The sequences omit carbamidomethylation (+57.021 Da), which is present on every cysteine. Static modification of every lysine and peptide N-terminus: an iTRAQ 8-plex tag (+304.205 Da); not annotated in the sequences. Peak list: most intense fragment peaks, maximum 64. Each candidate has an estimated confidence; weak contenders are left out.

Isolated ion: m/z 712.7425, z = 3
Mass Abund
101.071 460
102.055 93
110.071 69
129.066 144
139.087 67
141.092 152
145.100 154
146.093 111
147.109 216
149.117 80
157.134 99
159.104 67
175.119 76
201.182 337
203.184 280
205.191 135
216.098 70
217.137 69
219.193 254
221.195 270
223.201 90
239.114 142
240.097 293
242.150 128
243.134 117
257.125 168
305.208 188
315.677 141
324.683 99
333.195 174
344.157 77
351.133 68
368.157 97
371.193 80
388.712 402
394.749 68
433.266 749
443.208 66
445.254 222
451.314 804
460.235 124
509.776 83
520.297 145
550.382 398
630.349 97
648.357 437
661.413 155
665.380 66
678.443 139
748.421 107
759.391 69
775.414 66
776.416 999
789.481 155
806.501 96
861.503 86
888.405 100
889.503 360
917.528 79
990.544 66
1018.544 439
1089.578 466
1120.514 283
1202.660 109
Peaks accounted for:
101.071  imm(Q)
102.055  imm(E)
216.098  internal SQ
242.150  internal QL
243.134  internal LE
257.125  internal QQ
344.157  internal SQQ
371.193  internal QLE
433.266  b1
451.314  y1
520.297  b2
550.382  y2
630.349  b3-H2O
648.357  b3
661.413  y3-NH3
678.443  y3
748.421  a4
759.391  b4-NH3
776.416  b4
789.481  y4-NH3
806.501  y4
861.503  a5
889.503  b5
917.528  y5-NH3
990.544  a6
1018.544  b6
1089.578  b7
1202.660  b8
First choice: QSQQLEALQQQVK (0.99)
Modifications: only the fixed ones
Intensity explained: 57%
Bonds covered: 12 of 12

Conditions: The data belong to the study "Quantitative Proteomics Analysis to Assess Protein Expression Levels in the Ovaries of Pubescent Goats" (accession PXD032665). This sample is of Capra hircus origin. Conditions of this sample: strain: Anhui white goat; material: ovary; itraq mix: prepubertal and pubertal ovaries. Proteins were digested with trypsin. Which instrument? Q Exactive HF.